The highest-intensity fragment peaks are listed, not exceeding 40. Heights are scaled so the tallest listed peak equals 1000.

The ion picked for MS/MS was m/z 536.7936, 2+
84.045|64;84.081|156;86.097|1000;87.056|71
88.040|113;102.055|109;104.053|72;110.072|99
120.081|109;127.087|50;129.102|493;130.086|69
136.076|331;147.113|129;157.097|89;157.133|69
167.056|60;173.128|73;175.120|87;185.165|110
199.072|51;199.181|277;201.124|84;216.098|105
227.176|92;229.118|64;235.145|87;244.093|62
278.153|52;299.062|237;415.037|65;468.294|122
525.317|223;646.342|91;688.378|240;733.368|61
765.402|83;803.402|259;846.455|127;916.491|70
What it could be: {"GVIDYGPPVR": "99%"}
Molecular formula: C49H77N13O14; Calculated monoisotopic mass: 1071.5713 Da; Intensity explained: 55%; Species: Dreissena polymorpha
Annotated peaks:
m/z 86.097: L/I immonium
m/z 88.040: D immonium
m/z 129.102: a_2
m/z 136.076: Y immonium
m/z 157.097: b_2
m/z 175.120: y_1
m/z 201.124: int. ID-28
m/z 229.118: int. ID
m/z 468.294: y_4
m/z 525.317: y_5
m/z 688.378: y_6
m/z 803.402: y_7
m/z 916.491: y_8

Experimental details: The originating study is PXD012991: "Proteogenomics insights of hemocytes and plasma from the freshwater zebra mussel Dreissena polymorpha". Sample from Dreissena polymorpha. Enzymatic digestion was performed using trypsin. The peptides were measured on Q Exactive.